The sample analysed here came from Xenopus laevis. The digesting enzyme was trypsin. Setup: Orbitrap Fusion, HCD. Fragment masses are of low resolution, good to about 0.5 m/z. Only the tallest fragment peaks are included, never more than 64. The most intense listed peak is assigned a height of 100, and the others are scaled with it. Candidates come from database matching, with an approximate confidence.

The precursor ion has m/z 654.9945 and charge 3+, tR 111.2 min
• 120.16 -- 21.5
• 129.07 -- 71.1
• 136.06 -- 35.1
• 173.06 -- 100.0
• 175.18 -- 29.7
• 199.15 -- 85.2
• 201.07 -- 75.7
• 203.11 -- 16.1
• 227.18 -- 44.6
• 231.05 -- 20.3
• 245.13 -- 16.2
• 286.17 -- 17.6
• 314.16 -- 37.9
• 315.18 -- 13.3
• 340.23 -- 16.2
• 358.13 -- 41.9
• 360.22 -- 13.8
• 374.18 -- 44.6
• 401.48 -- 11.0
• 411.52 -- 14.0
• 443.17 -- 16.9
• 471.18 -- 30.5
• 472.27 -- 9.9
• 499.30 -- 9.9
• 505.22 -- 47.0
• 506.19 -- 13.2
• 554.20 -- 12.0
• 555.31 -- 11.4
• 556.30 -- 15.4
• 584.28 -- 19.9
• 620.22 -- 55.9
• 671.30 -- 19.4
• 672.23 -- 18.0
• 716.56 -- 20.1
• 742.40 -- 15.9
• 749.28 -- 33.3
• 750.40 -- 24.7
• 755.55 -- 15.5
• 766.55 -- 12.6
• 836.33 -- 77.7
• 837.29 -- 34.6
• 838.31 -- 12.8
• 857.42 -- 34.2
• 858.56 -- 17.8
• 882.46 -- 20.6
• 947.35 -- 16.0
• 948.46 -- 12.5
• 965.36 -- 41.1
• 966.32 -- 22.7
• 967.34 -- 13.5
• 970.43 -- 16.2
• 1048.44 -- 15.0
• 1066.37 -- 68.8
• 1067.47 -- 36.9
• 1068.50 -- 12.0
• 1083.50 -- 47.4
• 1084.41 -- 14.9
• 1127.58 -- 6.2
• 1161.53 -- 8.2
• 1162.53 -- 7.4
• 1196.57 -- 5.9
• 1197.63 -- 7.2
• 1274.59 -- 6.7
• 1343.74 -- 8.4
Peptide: SLLLEDLLTESEDMAQR
Reliability: 0.99
Modified residues: none; Elemental formula: C82H139N21O32S; Theoretical neutral mass: 1961.9616 Da; Mass error: +0.0 ppm; Share of listed intensity explained: 49%; Bond coverage: 12 of 16; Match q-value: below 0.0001; Source protein: Dynamin-1-like protein (dnm1l.L, A0A8J1MGP2); Protein's organism: Xenopus laevis; Neutral mass: 1961.962 Da; Residues whose order the peaks leave open: S1-L2, L4-E5, A15-Q16
Marked peaks:
| m/z | ion |
|---|---|
| 173.06 | a2 |
| 175.18 | y1 |
| 201.07 | b2 |
| 286.17 | a3 |
| 314.16 | b3 |
| 374.18 | y3 |
| 505.22 | y4 |
| 506.19 | y4+i |
| 556.30 | b5 |
| 620.22 | y5 |
| 671.30 | b6 |
| 749.28 | y6 |
| 836.33 | y7 |
| 837.29 | y7+i |
| 947.35 | y8-H2O |
| 965.36 | y8 |
| 966.32 | y8+i |
| 1048.44 | y9-H2O |
| 1066.37 | y9 |
| 1067.47 | y9+i |
| 1127.58 | b10 |
| 1196.57 | b11-H2O |
| 1197.63 | b11-NH3 |
| 1274.59 | y11-H2O |
| 1343.74 | b12 |